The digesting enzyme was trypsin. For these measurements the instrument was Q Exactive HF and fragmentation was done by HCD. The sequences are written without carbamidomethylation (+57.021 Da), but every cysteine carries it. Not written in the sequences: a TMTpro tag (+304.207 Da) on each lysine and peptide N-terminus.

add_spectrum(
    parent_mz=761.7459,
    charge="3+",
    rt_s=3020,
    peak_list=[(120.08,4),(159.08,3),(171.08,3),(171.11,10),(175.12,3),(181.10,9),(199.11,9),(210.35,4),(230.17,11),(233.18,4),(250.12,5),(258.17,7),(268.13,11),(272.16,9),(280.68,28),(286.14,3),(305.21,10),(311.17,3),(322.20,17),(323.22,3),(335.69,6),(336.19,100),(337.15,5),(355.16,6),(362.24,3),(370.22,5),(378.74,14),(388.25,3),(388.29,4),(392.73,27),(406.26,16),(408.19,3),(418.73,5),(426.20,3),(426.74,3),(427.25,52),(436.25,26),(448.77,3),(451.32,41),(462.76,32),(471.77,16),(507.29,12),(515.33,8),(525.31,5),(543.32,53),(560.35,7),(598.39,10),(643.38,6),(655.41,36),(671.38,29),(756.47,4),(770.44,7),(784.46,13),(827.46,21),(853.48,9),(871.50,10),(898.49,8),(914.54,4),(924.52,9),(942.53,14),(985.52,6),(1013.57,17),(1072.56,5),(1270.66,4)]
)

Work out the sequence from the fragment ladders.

Precursor m/z 761.7459, charge 3+, neutral mass 2282.216 Da.

Series: y; read from: C-terminus; start: water plus a proton (19.018):
y1 451.32: +432.30 = K(+304.21)
y2 598.39: +147.07 = F
y3 655.41: +57.02 = G
y4 770.44: +115.03 = D
y5 827.46: +57.02 = G
y6 898.49: +71.03 = A
y7 985.52: +87.03 = S
y8 1072.56: +87.04 = S
y10 1270.66: +198.10 = possibly P + T
Subtract the last y ion from the whole peptide (MH+): 1012.56 = an open gap

b fragments, read from the N-terminus, starting with one proton (1.007):
b1 406.26: +405.25 = T with the terminal +304.21
b2 543.32: +137.06 = H
b3 671.38: +128.06 = Q
b4 784.46: +113.08 = L/I
b5 871.50: +87.04 = S
b6 942.53: +71.03 = A
b7 1013.57: +71.04 = A

That gives THQLSAA[gap 198.10]SSAGDGFK; these steps do not settle the rest. Any L could be I.

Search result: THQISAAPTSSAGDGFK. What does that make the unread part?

Gap 198.10 -> PT (198.100)
The whole peptide comes to 2282.215 Da, against 2282.216 measured.

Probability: 0.99
Annotation:
451.32 y1 +K
598.39 y2 +F
655.41 y3 +G
770.44 y4 +D
827.46 y5 +G
898.49 y6 +A
985.52 y7 +S
1072.56 y8 +S
1270.66 y10 +PT
406.26 b1 +T
543.32 b2 +H
272.16 b2++
671.38 b3 +Q
336.19 b3++
784.46 b4 +I
392.73 b4++
871.50 b5 +S
436.25 b5++
942.53 b6 +A
471.77 b6++
1013.57 b7 +A
507.29 b7++
525.31 b2-H2O
853.48 b5-H2O
427.25 b5-H2O++
924.52 b6-H2O
462.76 b6-H2O++
515.33 a2
643.38 a3
756.47 a4
914.54 a6
159.08 internal SA
171.11 internal PT-CO
181.10 internal PT-H2O
199.11 internal PT
268.13 internal PTS-H2O
286.14 internal PTS
120.08 Imm-F
305.21 cleaved tag